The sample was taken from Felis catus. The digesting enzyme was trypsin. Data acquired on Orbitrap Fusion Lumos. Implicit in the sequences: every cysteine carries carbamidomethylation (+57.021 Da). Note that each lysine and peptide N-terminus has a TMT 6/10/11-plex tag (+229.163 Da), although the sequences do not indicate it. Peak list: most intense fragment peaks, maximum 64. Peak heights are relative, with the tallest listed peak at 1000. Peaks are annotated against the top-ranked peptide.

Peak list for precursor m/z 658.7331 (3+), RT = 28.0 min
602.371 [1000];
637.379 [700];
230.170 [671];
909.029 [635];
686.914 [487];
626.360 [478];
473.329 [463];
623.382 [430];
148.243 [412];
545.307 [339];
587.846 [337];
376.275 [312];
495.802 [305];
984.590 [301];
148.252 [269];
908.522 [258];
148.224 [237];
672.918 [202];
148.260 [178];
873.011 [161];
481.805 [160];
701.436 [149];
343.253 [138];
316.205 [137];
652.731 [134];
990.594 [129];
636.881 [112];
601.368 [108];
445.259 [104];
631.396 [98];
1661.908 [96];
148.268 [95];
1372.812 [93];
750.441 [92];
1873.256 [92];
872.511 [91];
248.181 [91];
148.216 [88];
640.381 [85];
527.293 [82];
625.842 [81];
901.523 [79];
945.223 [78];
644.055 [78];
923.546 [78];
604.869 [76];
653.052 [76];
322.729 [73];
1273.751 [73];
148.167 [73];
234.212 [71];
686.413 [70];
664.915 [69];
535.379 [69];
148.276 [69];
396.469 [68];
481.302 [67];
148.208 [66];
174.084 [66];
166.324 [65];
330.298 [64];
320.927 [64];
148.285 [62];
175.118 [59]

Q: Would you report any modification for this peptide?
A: No.

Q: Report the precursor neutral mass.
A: 1973.177 Da = 3 × (m/z − 1.00728).

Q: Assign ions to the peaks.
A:
| m/z | ion |
|---|---|
| 602.371 | y3 |
| 637.379 | b8++ |
| 230.170 | tag ion |
| 686.914 | b9++ |
| 587.846 | b7++ |
| 376.275 | y1 |
| 495.802 | b5++ |
| 984.590 | y7 |
| 701.436 | y4 |
| 652.731 | prec-H2O+++ |
| 990.594 | b5 |
| 445.259 | b2 |
| 1372.812 | b9 |
| 653.052 | prec-NH3+++ |
| 1273.751 | b8 |

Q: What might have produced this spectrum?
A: SQSTKPSVVPEK - secure, 99%

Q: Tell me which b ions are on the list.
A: b2, b5, b7, b8 and b9.

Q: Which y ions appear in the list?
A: y1, y3, y4 and y7.

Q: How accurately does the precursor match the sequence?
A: The m/z calculates to 658.7328, so the error is +0.5 ppm.

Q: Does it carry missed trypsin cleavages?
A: No missed cleavages.